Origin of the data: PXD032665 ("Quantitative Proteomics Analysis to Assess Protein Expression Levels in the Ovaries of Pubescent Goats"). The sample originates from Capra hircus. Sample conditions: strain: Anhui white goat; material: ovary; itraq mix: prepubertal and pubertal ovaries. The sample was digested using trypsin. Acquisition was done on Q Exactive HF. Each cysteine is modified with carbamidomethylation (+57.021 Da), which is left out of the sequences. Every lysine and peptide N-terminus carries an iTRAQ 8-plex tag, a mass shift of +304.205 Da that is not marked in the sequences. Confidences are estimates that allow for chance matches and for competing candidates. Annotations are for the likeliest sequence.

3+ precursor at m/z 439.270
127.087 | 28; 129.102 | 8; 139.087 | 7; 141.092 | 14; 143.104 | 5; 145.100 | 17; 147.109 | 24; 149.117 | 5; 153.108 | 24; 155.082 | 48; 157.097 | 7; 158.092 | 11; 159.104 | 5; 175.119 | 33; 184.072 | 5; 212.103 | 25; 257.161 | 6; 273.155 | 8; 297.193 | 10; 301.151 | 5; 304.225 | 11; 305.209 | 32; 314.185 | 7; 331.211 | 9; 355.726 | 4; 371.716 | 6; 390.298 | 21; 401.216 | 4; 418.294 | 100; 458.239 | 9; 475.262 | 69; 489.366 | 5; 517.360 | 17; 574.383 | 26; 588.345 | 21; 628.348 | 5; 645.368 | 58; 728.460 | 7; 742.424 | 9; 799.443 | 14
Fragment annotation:
* 127.087 = internal-GP-28
* 129.102 = internal-VG-28
* 155.082 = internal-GP
* 157.097 = internal-VG
* 158.092 = y1-17
* 175.119 = y1
* 212.103 = internal-GPG
* 257.161 = y2-17
* 301.151 = internal-GSGV
* 314.185 = y3-17
* 331.211 = y3
* 371.716 = y8^2
* 390.298 = a1
* 401.216 = y4-17
* 418.294 = b1
* 458.239 = y5-17
* 475.262 = y5
* 489.366 = a2
* 517.360 = b2
* 574.383 = b3
* 588.345 = y6
* 628.348 = y7-17
* 645.368 = y7
* 728.460 = b5
* 742.424 = y8
* 799.443 = y9
Call: IVGPGLGSGVR
Probability correct: 99%
Alternatives: none close
PTMs: only the fixed ones
Elemental formula: C51[13C]7H102N17[15N]O16
Calculated mass: 1314.7926 Da
Share of listed intensity explained: 77%
Measured neutral mass: 1314.788 Da
Order not shown by the fragments: G7-S8, G9-V10